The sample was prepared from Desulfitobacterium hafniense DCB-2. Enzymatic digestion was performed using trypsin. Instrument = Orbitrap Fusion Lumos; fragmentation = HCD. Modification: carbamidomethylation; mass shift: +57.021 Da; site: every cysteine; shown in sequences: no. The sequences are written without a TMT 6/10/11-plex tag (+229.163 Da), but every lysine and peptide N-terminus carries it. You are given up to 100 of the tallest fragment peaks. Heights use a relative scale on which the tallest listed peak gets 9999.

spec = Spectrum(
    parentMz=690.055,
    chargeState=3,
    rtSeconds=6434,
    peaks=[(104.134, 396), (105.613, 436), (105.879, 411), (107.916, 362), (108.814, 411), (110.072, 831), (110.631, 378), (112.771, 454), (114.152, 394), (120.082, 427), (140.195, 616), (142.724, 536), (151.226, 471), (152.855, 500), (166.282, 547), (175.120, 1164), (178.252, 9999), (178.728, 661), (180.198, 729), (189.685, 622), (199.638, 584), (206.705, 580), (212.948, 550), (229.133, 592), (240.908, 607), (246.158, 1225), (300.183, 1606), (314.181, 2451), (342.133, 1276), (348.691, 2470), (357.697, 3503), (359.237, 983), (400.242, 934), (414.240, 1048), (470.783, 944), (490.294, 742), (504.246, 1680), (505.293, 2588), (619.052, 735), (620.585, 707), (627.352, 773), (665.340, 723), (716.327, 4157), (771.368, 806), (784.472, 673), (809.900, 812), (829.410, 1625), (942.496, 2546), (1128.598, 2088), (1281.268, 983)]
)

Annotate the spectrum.
mz,ion
110.072,immonium H
175.120,y1
229.133,y2-NH3
246.158,y2
314.181,b3^2
342.133,int. PDE
348.691,b4-H2O^2
357.697,b4^2
414.240,b5^2
470.783,b6^2
490.294,b2
504.246,y4
505.293,b7-H2O^2
627.352,b3
716.327,y6
829.410,y7
942.496,y8
1128.598,y10

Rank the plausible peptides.
* M[+15.9949]LHSIISVLLPDEEAR [secure, 99%]

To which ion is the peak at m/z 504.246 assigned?
The ion y4 accounts for m/z 504.246: the last 4 residues (EEAR), charge 1+.

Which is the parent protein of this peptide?
Putative gluconeogenesis factor (Dhaf_4721, B8FXW5), residues 93 to 108.